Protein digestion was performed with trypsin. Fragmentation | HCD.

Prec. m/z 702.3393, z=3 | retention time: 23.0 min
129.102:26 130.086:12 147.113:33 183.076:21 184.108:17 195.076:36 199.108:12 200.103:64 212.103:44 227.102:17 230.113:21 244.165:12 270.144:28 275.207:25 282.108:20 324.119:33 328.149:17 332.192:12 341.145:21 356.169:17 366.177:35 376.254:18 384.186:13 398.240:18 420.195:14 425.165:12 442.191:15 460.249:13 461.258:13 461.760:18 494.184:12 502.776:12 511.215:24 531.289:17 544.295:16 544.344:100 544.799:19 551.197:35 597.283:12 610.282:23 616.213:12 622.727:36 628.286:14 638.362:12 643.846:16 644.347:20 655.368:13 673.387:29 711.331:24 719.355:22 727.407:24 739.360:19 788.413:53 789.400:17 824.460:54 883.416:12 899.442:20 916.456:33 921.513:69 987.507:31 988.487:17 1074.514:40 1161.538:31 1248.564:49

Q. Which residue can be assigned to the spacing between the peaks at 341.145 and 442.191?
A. Between the peaks lies a gap of 101.046, matching threonine (T), for which the residue mass is 101.048.

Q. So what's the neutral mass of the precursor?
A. Multiplying (m/z − 1.00728) by 3 gives a neutral mass of 2103.996 Da.

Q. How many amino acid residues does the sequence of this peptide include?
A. It has 20 residues.

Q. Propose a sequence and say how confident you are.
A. NPETSVTQSSSAQDEPATKK - near certain

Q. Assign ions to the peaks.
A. y1-H2O (129.102), y1-NH3 (130.086), y1 (147.113), a2 (184.108), b2-NH3 (195.076), int PE-CO (199.108), int AQ (200.103), b2 (212.103), int PE (227.102), int TQ (230.113), int PAT (270.144), y2 (275.207), b3-NH3 (324.119), int PET (328.149), b3 (341.145), y3 (376.254), int PATK (398.240), b4-NH3 (425.165), b4 (442.191), b5-H2O (511.215), y5 (544.344), b6-H2O (610.282), b6 (628.286), y6 (673.387), b7-H2O (711.331), y14++ (739.360), y7 (788.413), y8-NH3 (899.442), y9 (987.507)

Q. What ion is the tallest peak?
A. Ion y5 is the peak at m/z 544.344: the last 5 residues (PATKK), charge 1+.